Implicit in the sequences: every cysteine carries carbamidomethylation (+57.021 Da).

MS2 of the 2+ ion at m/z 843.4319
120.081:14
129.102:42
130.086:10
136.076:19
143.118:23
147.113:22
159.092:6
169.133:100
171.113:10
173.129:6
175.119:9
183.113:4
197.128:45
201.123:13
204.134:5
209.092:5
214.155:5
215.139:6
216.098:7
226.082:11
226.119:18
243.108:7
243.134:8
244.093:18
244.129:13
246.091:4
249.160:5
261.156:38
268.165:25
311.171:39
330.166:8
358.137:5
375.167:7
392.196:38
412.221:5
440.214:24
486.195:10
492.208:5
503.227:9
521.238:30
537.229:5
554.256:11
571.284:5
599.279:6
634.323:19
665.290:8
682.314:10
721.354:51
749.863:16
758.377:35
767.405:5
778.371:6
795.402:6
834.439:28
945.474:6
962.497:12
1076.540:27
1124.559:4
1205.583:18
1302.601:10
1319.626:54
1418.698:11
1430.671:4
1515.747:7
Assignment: GLPVNENQLSLEMNK
P(correct): 0.99
Theoretical neutral mass: 1684.8454 Da | Error: +2.3 ppm | Matched intensity: 86% | Order not fixed by the main ion series: G1-L2
Peak annotations:
PV-CO internal	169.133
y11	1319.626
y6	721.354
PV internal	197.128
y1-H2O	129.102
PVN internal	311.171
y3	392.196
y2	261.156
y13++	758.377
y4	521.238
y7	834.439
y9	1076.540
b3	268.165
PVNE internal	440.214
a2	143.118
y1	147.113
y5	634.323
y10	1205.583
NE internal	244.093
y13-NH3++	749.863
LS internal	201.123
y2-NH3	244.129
y8	962.497
NE-H2O internal	226.082
PVNEN internal	554.256
y12	1418.698
PVNENQ internal	682.314
y11-NH3	1302.601
y1-NH3	130.086
NENQ internal	486.195
b2	171.113
y4-H2O	503.227
SLE internal	330.166
LE internal	243.134
NE-CO internal	216.098
NQ internal	243.108
y3-NH3	375.167
y13	1515.747
LS-CO internal	173.129
LE-CO internal	215.139
y8-NH3	945.474
NEN internal	358.137
MN internal	246.091
LS-H2O internal	183.113

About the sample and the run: The peptides result from digestion with trypsin. Note that the data were acquired on Q Exactive with HCD fragmentation.